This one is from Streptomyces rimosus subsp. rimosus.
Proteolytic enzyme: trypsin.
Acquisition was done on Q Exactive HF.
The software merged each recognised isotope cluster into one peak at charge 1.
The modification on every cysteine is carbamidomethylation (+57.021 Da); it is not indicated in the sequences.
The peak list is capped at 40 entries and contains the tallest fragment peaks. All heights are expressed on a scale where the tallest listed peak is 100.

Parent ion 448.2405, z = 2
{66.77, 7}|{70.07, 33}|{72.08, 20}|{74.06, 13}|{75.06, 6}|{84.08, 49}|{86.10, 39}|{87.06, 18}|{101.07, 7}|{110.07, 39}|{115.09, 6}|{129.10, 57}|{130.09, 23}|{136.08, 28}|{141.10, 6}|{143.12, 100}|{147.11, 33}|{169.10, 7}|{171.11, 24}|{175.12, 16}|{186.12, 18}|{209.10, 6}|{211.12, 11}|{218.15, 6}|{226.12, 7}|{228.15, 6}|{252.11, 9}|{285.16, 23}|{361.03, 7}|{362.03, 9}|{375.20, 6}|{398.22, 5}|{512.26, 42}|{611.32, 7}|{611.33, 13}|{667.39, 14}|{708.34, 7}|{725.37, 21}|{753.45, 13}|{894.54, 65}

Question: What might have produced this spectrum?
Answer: GINVGGHNK
Certainty: high

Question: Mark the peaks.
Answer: 72.08 [imm. V]; 84.08 [imm. K-NH3]; 86.10 [imm. L/I]; 87.06 [imm. N]; 110.07 [imm. H]; 129.10 [y1-H2O]; 130.09 [y1-NH3]; 143.12 [a2]; 147.11 [y1]; 171.11 [b2]; 252.11 [internal HN]; 285.16 [b3]; 398.22 [y3]; 512.26 [y5]; 611.33 [y6]; 708.34 [y7-NH3]; 725.37 [y7]